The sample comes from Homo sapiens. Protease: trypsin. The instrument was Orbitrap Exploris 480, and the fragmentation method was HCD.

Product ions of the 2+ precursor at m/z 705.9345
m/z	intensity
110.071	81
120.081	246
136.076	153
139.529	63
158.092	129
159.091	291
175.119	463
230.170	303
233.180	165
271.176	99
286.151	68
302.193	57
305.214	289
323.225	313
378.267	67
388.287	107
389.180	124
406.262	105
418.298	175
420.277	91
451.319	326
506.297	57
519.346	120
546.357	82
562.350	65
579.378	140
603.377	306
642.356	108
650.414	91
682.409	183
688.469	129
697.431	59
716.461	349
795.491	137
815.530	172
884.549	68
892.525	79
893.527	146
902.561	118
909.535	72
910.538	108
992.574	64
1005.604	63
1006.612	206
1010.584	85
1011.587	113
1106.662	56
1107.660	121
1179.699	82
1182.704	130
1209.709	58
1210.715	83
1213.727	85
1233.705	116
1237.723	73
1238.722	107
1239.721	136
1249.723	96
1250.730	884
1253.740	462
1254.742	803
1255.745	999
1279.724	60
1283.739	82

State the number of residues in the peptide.
Number of residues: 9.

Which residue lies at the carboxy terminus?
It is arginine (R).

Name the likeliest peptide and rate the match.
[+304.2071]-TIYLNTLLR
Probability correct: 0.99

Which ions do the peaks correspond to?
y1 at 175.12, y7 at 892.53, y8 at 1005.60, b1 at 406.26, b2 at 519.35, b3 at 682.41, b4 at 795.49, b5 at 909.54, b6 at 1010.58, y1-NH3 at 158.09, y2-NH3 at 271.18, b6-H2O at 992.57, a1 at 378.27, imm. Y at 136.08, intact tag at 305.21

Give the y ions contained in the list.
y1, y7 and y8.

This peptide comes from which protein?
Cathepsin F (CTSF, Q9UBX1), residues 246 to 254.

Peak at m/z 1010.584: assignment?
The annotation at m/z 1010.584 is b6, which stands for the first 6 residues (TIYLNT), charge 1+.

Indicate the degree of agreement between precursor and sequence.
Calculation gives m/z 705.9356, hence an error of -1.6 ppm.